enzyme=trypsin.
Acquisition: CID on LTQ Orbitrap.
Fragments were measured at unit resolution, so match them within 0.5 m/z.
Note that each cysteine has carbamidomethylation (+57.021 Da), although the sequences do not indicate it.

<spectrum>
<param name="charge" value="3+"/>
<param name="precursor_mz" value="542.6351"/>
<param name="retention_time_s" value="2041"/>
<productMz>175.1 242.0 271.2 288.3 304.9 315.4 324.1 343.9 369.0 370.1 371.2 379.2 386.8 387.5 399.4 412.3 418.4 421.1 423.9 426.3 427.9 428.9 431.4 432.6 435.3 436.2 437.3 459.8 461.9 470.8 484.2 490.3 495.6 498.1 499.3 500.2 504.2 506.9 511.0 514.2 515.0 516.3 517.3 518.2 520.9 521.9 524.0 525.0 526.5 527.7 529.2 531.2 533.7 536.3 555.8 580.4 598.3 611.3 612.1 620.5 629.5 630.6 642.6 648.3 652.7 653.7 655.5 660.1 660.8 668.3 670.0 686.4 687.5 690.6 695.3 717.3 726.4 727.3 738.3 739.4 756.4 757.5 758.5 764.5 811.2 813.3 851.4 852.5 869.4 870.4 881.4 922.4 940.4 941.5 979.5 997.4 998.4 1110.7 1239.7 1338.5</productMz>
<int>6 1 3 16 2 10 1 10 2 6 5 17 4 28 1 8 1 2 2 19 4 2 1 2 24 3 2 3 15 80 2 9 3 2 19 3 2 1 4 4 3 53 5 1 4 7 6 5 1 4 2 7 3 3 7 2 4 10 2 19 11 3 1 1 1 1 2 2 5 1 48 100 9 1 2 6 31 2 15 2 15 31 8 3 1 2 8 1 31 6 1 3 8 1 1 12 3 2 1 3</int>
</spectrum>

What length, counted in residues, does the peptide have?
16 residues long.

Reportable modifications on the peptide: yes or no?
Yes, it is modified: cyclisation to pyroglutamate on the N-terminus.

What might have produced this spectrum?
[-17.0265]-QATKDAGTIAGLEVLR
Posterior probability: 0.99

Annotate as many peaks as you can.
{"y1+": 175.1, "y2+": 288.3, "y3+": 387.5, "y4+": 516.3, "y5+": 629.5, "y5++": 315.4, "y6+": 686.4, "y6++": 343.9, "y7+": 757.5, "b4+": 412.3, "b6+": 598.3, "b8+": 756.4, "b9+": 869.4, "b9++": 435.3, "b10+": 940.4, "b10++": 470.8, "b11+": 997.4, "b12++": 555.8, "b13++": 620.5, "b14+": 1338.5, "b14++": 670.0, "b15++": 726.4, "y2-NH3+": 271.2, "b8-H2O+": 738.3, "b9-H2O+": 851.4, "b9-H2O++": 426.3, "b10-H2O++": 461.9, "b11-H2O++": 490.3, "b8++ or y7++": 379.2, "y5-H2O+ or b13-H2O++": 611.3, "y4+ isotope": 517.3, "y5+ isotope": 630.6, "y6+ isotope": 687.5, "b8-H2O+ isotope": 739.4, "y7+ isotope": 758.5, "b9-H2O+ isotope": 852.5, "b10+ isotope": 941.5, "b11+ isotope": 998.4}

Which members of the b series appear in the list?
b4, b6, b8, b9, b10, b11, b12, b13, b14 and b15.

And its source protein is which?
Heat shock cognate HSP70 protein (P20030), residues 157 to 172 (shared; other genes: 2).